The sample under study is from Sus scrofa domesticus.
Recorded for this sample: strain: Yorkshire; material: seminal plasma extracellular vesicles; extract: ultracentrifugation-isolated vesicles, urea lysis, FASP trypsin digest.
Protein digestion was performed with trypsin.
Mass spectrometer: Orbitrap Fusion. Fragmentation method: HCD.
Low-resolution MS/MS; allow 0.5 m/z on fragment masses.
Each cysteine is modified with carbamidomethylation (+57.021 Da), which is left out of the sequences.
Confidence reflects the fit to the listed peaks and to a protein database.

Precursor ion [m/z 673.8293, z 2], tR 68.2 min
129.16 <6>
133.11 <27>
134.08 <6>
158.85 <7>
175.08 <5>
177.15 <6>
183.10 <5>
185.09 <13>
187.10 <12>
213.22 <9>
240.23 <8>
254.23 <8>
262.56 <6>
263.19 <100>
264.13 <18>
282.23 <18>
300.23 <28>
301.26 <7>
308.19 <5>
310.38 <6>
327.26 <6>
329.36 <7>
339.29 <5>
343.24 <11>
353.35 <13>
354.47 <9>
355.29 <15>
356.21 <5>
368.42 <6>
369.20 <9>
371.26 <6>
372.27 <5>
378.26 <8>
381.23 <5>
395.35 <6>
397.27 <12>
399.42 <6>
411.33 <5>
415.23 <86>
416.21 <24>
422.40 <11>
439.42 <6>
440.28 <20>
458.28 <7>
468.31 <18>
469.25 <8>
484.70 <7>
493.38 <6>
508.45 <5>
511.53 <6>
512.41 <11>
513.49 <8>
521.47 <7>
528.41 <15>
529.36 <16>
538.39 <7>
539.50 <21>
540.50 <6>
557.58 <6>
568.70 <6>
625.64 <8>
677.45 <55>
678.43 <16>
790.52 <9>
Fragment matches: 263.19: y2+, 378.26: y3+, 493.38: y4+, 677.45: y6+, 790.52: y7+, 187.10: b2+, 300.23: b3+, 371.26: b4+, 458.28: b5+, 282.23: b3-H2O+, 353.35: b4-H2O+, 440.28: b5-H2O+, 343.24: a4+, 529.36: a6+, 678.43: y6+ 13C
Call: EGLASVLPSDDPF
Match confidence: 99%
Modified residues: none | Theoretical neutral mass: 1345.6402 Da | Share of listed intensity explained: 39% | Bond coverage: 9 of 12 | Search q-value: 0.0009 | Neutral mass: 1345.644 Da | Order not shown by the fragments: E1-G2, P8-S9, P12-F13